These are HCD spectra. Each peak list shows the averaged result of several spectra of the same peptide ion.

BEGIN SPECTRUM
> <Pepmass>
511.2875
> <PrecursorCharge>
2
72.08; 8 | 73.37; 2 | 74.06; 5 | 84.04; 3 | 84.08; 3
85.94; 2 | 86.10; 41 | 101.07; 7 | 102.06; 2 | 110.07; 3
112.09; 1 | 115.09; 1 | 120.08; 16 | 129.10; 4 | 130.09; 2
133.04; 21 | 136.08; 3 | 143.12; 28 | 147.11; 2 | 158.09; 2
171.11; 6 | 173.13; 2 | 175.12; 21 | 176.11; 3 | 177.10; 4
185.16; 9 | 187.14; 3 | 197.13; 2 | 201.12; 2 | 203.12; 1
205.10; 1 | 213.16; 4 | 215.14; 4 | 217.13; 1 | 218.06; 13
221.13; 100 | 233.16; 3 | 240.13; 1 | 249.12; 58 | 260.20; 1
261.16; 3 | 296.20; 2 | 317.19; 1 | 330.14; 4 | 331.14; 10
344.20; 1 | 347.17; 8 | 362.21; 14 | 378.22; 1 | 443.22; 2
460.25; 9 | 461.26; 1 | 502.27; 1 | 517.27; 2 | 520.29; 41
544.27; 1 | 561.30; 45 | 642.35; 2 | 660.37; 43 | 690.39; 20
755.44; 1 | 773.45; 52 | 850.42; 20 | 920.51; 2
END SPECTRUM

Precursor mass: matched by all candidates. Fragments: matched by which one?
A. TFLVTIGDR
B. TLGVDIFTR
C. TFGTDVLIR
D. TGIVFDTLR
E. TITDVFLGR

Answer: A (TFLVTIGDR).

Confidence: 0.99
What each peak is:
- 72.08: V immonium
- 74.06: a1
- 86.10: L/I immonium
- 112.09: R-NH3 immonium
- 120.08: F immonium
- 143.12: internal-IG-CO
- 158.09: y1-NH3
- 171.11: internal-IG
- 173.13: internal-VT-CO
- 175.12: y1
- 185.16: internal-LV-CO
- 187.14: internal-TI-CO
- 197.13: internal-TI-H2O
- 201.12: internal-VT
- 213.16: internal-LV
- 215.14: internal-TI
- 221.13: a2
- 233.16: internal-FL-CO
- 249.12: b2
- 261.16: internal-FL
- 330.14: y3-NH3
- 344.20: b3-H2O
- 347.17: y3
- 362.21: b3
- 378.22: y7-H2O++
- 443.22: y4-NH3
- 460.25: y4
- 461.26: y4 iso1
- 544.27: y5-NH3
- 561.30: y5
- 642.35: y6-H2O
- 660.37: y6
- 755.44: y7-H2O
- 773.45: y7
- 920.51: y8